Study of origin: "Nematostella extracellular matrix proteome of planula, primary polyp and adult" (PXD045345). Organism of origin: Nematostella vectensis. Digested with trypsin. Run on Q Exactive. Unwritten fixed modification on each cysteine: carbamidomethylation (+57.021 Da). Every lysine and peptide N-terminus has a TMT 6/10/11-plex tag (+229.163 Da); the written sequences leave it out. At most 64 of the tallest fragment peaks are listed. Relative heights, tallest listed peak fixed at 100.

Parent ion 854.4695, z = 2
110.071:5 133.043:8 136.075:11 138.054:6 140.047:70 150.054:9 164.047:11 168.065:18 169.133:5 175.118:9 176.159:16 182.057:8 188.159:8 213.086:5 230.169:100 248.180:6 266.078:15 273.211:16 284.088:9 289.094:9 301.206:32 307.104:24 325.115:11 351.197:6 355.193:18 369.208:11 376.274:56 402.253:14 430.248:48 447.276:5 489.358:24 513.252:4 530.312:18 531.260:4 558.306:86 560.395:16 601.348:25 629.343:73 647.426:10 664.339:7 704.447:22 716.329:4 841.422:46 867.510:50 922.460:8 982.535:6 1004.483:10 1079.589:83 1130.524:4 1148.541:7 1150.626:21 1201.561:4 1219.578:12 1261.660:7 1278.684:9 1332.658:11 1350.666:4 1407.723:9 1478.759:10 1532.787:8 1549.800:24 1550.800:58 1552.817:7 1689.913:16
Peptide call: AEQAPDYGSALK
Probability: 99%
PTMs: only the fixed ones
Elemental formula: C70[13C]8H124N16[15N]2O24
Calculated mass: 1706.9245 Da
Mass error: -0.0 ppm
Share of listed intensity explained: 65%
Backbone bonds with an ion: 11 of 11
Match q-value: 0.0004
Protein: Activating signal cointegrator 1 complex subunit 3 (NEMVEDRAFT_v1g88887, A7RPC5)
Measured neutral mass: 1706.924 Da
Fragment assignments: 136.075 -> imm. Y; 213.086 -> int PD; 230.169 -> intact tag; 273.211 -> a1; 301.206 -> b1; 376.274 -> y1; 402.253 -> a2; 430.248 -> b2; 489.358 -> y2; 530.312 -> a3; 558.306 -> b3; 560.395 -> y3; 601.348 -> a4; 629.343 -> b4; 647.426 -> y4; 704.447 -> y5; 841.422 -> b6; 867.510 -> y6; 982.535 -> y7; 1004.483 -> b7; 1079.589 -> y8; 1130.524 -> b9-H2O; 1148.541 -> b9; 1150.626 -> y9; 1201.561 -> b10-H2O; 1219.578 -> b10; 1261.660 -> y10-NH3; 1278.684 -> y10; 1332.658 -> b11; 1407.723 -> y11